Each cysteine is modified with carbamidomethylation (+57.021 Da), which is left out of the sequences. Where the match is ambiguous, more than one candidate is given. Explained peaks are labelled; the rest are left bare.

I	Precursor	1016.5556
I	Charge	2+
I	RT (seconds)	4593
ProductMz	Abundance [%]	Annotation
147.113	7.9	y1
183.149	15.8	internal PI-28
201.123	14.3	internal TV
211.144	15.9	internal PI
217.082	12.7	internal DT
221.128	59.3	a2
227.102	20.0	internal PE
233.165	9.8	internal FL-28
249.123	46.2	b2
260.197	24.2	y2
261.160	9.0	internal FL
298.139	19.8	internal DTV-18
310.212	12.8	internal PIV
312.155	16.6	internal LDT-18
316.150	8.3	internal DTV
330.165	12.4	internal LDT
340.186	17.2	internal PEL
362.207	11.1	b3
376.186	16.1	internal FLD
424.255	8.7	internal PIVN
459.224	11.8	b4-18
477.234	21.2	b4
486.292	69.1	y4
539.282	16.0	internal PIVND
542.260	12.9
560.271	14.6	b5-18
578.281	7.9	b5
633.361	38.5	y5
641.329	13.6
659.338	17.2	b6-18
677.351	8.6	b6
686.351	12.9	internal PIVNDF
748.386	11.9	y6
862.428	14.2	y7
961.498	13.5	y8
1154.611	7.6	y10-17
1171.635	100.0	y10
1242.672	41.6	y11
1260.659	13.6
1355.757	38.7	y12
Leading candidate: TFLDTVLAPIVNDFPELK
Certainty: near certain, 99%
Runners-up: none
PTMs: none; Monoisotopic mass: 2031.0928 Da; Error: +1.9 ppm; Bond coverage: 14 of 17; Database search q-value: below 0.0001; Protein: Dihydroorotase (pyrC, B6ER91)

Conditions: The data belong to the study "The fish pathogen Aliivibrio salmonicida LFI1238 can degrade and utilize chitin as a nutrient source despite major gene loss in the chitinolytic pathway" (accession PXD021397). The analysed material came from Aliivibrio salmonicida LFI1238. Digestion of the proteins employed trypsin. Data were collected with HCD fragmentation on Q Exactive.